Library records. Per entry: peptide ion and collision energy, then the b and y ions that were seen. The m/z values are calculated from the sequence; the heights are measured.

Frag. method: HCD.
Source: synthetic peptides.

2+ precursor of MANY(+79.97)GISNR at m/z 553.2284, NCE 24
175.12 8 y1
203.08 41 b2
289.16 9 y2
317.13 16 b3
376.19 59 y3
452.19 100 y7++
487.71 70 y8++
489.28 11 y4
546.30 72 y5
560.16 31 b4
617.18 7 b5
730.26 11 b6
789.33 40 y6
903.37 93 y7
974.41 33 y8

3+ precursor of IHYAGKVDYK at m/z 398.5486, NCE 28
147.11 38 y1
251.15 45 b2
262.64 3 y4++
310.18 100 y2
335.69 2 b6++
355.20 4 y6++
385.22 4 b7++
390.72 9 y7++
414.21 11 b3
425.20 17 y3
442.73 13 b8++
472.25 24 y8++
485.25 4 b4
524.27 19 y4
540.78 45 y9++
542.27 6 b5
652.37 2 y5
670.37 2 b6
709.39 12 y6
780.43 14 y7
943.49 5 y8

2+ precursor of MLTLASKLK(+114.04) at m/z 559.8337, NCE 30
245.13 50 b2
261.16 16 y1
346.18 27 b3
374.24 19 y2
437.77 3 y7++
459.26 3 b4
502.33 14 y3
589.37 54 y4
660.40 100 y5
773.49 47 y6
858.51 3 b8
874.54 84 y7
987.62 8 y8

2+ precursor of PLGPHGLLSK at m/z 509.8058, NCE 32
147.11 39 y1
211.14 43 b2
234.14 48 y2
268.17 24 b3
280.15 7 b6++
327.70 14 y6++
336.70 10 b7++
347.23 11 y3
376.23 10 y7++
393.24 3 b8++
404.74 51 y8++
436.75 2 b9++
460.31 4 y4
461.28 42 y9++
502.28 9 b5
517.33 29 y5
559.30 10 b6
654.39 22 y6
672.38 21 b7
751.45 24 y7
785.47 22 b8
808.47 100 y8
872.50 11 b9
921.55 30 y9

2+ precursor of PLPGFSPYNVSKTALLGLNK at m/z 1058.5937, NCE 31
147.11 1 y1
211.14 7 b2
261.16 9 y2
365.22 2 b4
374.24 2 y3
431.26 13 y4
512.29 3 b5
544.35 6 y5
599.32 6 b6
657.43 3 y6
728.47 3 y7
759.44 7 y14++
802.95 6 y15++
829.51 4 y8
876.49 2 y16++
905.00 3 y17++
953.53 100 y18++
957.61 2 y9
1010.07 6 y19++
1044.64 8 y10
1072.55 2 b10
1143.71 3 y11
1257.75 3 y12
1420.82 1 y13
1517.87 14 y14
1604.90 5 y15
1906.04 2 y18

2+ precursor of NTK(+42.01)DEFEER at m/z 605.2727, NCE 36
175.12 27 y1
216.10 9 b2
304.16 38 y2
386.20 5 b3
433.20 16 y3
497.73 3 y7++
548.25 2 y8++
580.27 34 y4
709.32 51 y5
824.34 100 y6
994.45 48 y7
1095.50 3 y8

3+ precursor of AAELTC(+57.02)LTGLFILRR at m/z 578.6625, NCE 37
143.08 37 b2
175.12 21 y1
272.12 22 b3
385.21 1 b4
409.27 2 y6++
437.78 6 y7++
444.30 1 y3
488.31 20 y8++
544.85 23 y9++
557.39 2 y4
624.87 49 y10++
675.39 100 y11++
704.46 2 y5
731.93 57 y12++
796.45 43 y13++
831.97 11 y14++
874.56 4 y7
975.61 5 y8
1088.69 1 y9

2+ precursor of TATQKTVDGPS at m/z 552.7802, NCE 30
106.05 17 y1
173.09 73 b2
203.10 100 y2
260.12 37 y3
274.14 11 b3
375.15 15 y4
402.20 9 b4
416.21 4 y8++
451.73 5 b9++
466.74 27 y9++
474.22 6 y5
500.26 10 b10++
530.29 4 b5
575.27 10 y6
631.34 7 b6
703.36 40 y7
831.42 23 y8
845.44 17 b8
902.46 24 b9
932.47 52 y9
999.51 4 b10

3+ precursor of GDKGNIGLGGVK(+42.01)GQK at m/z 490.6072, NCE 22
147.11 5 y1
251.65 3 y4++
293.15 2 b6++
301.19 3 y5++
321.66 15 b7++
329.70 12 y6++
332.19 18 y3
358.21 49 y7++
378.21 11 b8++
406.72 5 b9++
414.75 16 y8++
435.23 2 b10++
443.26 6 y9++
472.22 4 b5
484.76 3 b11++
502.30 28 y4
569.81 5 b12++
585.30 10 b6
601.37 9 y5
642.32 70 b7
649.38 1 y13++
658.39 30 y6
662.35 4 b14++
715.41 100 y7
755.40 23 b8
812.43 6 b9
828.49 12 y8
869.45 6 b10
885.52 5 y9
968.52 2 b11

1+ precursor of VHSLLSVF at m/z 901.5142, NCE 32
237.13 100 b2
324.17 67 b3
437.25 50 b4
550.33 60 b5
637.37 25 b6
736.44 16 b7

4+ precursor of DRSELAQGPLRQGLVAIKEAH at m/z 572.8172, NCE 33
156.08 100 y1
227.11 31 y2
242.63 5 y4++
272.14 2 b2
299.17 16 y5++
301.15 4 b5++
334.69 27 y6++
336.67 15 b6++
356.16 24 y3
384.22 15 y7++
400.70 5 b7++
429.21 5 b8++
470.25 5 b13+++
477.95 5 y13+++
484.25 47 y4
488.21 31 b4
496.96 7 y14+++
597.34 25 y5
601.29 42 b5
611.36 2 y11++
612.33 4 b11++
667.90 4 y12++
668.37 40 y6
672.33 36 b6
676.36 4 b12++
688.05 5 b19+++
704.87 58 b13++
711.73 5 b20+++
716.43 16 y13++
744.94 33 y14++
761.41 73 b14++
767.44 9 y7
808.97 9 y15++
810.94 29 b15++
844.48 2 y16++
846.46 29 b16++
857.41 4 b8
903.01 7 b17++

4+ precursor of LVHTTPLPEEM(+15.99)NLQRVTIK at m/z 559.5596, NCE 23
325.19 28 b6++
381.73 10 b7++
491.93 59 y12+++
552.31 7 b5
559.30 8 b10++
561.97 1 y14+++
624.34 4 y10++
649.37 4 b6
688.86 6 y11++
737.39 100 y12++
762.45 14 b7

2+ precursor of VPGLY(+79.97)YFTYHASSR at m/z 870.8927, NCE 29
175.12 2 y1
197.13 3 b2
254.15 3 b3
349.18 4 y3
367.23 2 b4
420.22 5 y4
557.28 10 y5
610.26 3 b5
687.78 2 y10++
720.34 8 y6
744.32 3 y11++
772.83 17 y12++
773.33 7 b6
821.36 100 y13++
968.46 11 y8
1131.52 10 y9
1374.55 9 y10
1544.66 9 y12

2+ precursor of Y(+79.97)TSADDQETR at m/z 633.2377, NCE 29
175.12 3 y1
276.17 15 y2
345.08 29 b2
405.21 14 y3
432.12 13 b3
533.27 15 y4
648.29 28 y5
763.32 83 y6
834.36 55 y7
921.39 100 y8
1022.44 5 y9